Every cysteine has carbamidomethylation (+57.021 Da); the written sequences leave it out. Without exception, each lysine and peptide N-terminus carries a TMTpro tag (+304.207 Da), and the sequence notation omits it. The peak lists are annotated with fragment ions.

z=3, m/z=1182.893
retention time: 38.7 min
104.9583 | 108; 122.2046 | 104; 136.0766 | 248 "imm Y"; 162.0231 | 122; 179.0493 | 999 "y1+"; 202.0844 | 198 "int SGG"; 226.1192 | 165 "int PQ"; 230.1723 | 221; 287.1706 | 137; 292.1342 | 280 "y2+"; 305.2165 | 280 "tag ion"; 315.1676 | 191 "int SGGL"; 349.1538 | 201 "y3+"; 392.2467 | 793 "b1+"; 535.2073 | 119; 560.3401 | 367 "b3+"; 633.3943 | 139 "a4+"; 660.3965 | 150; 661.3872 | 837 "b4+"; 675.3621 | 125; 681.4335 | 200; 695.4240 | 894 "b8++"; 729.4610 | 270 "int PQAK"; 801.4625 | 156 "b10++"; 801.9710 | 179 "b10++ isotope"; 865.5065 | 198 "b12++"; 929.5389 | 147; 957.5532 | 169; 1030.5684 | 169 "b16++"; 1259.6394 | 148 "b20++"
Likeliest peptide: SPATPQAKPDGAAGMAAEEEEDEYSGGLC
ID confidence: 90%
Bond coverage: 11 of 28
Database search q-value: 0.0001
From protein: Gamma-soluble NSF attachment protein (Napg, Q9CWZ7)
Residues: 284-312
Residues the ladder does not order: P2-A3, P5-K8, P9-D10, G11-A12, A13-A16, A17-E20, E21-G26

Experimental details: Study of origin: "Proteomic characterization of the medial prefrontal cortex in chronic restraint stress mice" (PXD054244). Organism: Mus musculus. Conditions of this sample: material: medial prefrontal cortex. Protease used: trypsin. Data were collected on Orbitrap Fusion Lumos.